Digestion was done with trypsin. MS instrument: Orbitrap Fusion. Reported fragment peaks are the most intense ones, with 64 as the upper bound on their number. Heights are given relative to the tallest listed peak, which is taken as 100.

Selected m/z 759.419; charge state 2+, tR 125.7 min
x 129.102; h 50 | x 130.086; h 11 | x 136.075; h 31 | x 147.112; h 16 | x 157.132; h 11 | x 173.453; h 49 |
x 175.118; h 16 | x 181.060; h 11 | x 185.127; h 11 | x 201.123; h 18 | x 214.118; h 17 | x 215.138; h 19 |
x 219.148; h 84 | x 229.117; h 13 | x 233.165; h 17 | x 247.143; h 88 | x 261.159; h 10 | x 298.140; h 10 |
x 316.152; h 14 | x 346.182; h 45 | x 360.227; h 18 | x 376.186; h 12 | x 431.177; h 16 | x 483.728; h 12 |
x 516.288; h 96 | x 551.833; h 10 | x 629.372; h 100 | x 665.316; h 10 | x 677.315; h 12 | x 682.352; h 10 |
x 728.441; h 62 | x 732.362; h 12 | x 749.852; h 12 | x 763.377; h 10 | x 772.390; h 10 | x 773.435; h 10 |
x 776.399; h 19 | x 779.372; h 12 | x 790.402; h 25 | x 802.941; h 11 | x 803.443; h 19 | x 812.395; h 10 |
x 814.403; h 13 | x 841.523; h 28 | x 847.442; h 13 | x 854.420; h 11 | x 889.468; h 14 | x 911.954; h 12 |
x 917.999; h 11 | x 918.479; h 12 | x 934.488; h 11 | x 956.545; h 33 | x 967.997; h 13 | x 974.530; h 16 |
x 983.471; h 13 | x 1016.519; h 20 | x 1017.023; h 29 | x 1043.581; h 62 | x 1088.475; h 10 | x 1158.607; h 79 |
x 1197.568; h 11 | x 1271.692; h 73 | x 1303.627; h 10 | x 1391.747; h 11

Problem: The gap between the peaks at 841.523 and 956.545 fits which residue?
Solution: Between the peaks lies a gap of 115.022, matching aspartate (D), for which the residue mass is 115.027.

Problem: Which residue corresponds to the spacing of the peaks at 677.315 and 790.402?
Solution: Gap: 113.087 | Match: leucine or isoleucine (L/I) | Residue mass: 113.084

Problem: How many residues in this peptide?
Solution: It contains 14 residues.

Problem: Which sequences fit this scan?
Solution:
  VFLDSDLVIGIGNR [near certain]

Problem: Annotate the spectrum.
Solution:
175.12 → y1
346.18 → y3
516.29 → y5
629.37 → y6
728.44 → y7
841.52 → y8
956.55 → y9
1043.58 → y10
1158.61 → y11
1271.69 → y12
247.14 → b2
360.23 → b3
677.32 → b6
790.40 → b7
889.47 → b8
772.39 → b7-H2O
219.15 → a2
201.12 → int(LD-CO)
229.12 → int(LD)
233.17 → int(FL-CO)
261.16 → int(FL)
298.14 → int(LDS-H2O)
316.15 → int(LDS)
376.19 → int(FLD)
431.18 → int(LDSD)